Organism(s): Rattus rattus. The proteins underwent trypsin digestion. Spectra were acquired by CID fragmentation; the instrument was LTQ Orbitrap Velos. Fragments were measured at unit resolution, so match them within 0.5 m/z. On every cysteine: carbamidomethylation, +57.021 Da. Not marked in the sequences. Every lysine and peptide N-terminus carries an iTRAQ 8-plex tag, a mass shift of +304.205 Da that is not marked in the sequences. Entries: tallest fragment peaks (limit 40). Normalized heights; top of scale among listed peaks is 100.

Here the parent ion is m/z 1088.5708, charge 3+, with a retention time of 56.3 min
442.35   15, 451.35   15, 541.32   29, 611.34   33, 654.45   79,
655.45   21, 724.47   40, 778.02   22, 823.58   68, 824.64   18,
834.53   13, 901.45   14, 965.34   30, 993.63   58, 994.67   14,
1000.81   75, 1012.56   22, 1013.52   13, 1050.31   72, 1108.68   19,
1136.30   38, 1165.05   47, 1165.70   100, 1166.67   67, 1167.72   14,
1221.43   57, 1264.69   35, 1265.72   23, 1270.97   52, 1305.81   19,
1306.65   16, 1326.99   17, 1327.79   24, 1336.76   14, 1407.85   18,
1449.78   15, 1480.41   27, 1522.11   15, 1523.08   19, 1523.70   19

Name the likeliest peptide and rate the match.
{"HVIPM(+15.99)NPNTDDLFNAVGDGIVLCK": "99%"}

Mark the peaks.
451.35 = y1, 611.34 = y2, 724.47 = y3, 823.58 = y4, 993.63 = y6, 1108.68 = y7, 1165.70 = y8, 1264.69 = y9, 1449.78 = y11, 1305.81 = y21^2+, 442.35 = b1, 541.32 = b2, 654.45 = b3, 1012.56 = b6, 778.02 = b11^2+, 834.53 = b12^2+, 965.34 = b14^2+, 1000.81 = b15^2+, 1050.31 = b16^2+, 1136.30 = b18^2+, 1165.05 = b19^2+, 1221.43 = b20^2+, 1270.97 = b21^2+, 655.45 = b3 isotope, 824.64 = y4 isotope, 994.67 = y6 isotope, 1013.52 = b6 isotope, 1166.67 = y8 isotope, 1265.72 = y9 isotope

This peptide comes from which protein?
Lymphocyte cytosolic protein 1 (Lcp1, A0A8I6G984, Rattus norvegicus), residues 234 to 257.

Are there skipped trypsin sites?
None present.